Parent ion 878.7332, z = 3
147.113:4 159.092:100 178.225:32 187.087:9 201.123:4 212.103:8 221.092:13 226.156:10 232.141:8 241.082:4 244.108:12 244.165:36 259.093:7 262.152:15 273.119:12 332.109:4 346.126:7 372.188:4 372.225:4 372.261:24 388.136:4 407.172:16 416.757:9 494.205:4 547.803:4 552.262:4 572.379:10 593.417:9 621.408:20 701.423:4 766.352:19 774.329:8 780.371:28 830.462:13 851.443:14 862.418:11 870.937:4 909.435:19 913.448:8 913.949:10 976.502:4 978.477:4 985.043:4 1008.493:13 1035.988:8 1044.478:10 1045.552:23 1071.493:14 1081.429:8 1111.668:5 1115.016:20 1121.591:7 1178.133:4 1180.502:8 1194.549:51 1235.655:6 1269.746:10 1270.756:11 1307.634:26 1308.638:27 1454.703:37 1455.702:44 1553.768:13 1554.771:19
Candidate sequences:
#1 YGWSADESGQVFIC[Methylthio]SQEESIKPK, probability 0.99
Formula: C115H172N28O39S2; Mass error: -0.0 ppm; Share of listed intensity explained: 62%; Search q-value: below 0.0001; Species: Mus musculus; Measured neutral mass: 2633.178 Da; Stretches of unproven order: Y1-G2, A5-E7, S8-Q10, S15-Q16, S19-I20
What each peak is: 147.113: y1, 159.092: imm. W, 201.123: internal-SI, 221.092: b2, 226.156: y2-18, 241.082: internal-EE-18, 244.108: internal-GW, 244.165: y2, 259.093: internal-EE, 273.119: internal-SGQ, 332.109: internal-DES, 346.126: internal-EES, 372.188: internal-SGQV, 372.261: y3, 407.172: b3, 494.205: b4, 572.379: y5, 701.423: y6, 830.462: y7, 913.448: y16^2, 913.949: y16^2 13C, 1045.552: y9, 1081.429: b10, 1180.502: b11, 1194.549: y10, 1307.634: y11, 1308.638: y11 13C, 1454.703: y12, 1455.702: y12 13C, 1553.768: y13, 1554.771: y13 13C

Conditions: Taxon: Mus musculus. Experimental condition: strain: TSGFP trophoblast stem cell line; material: trophoblast stem cells; genotype: Tbl1x-3xFlag overexpression; treatment: PD0325901; dose: 3 µM; extract: anti-FLAG co-immunoprecipitation of nuclear extract, on-bead digest; method: Orbitrap Fusion Lumos. The proteins were cleaved with trypsin. For these spectra the fragmentation method was HCD.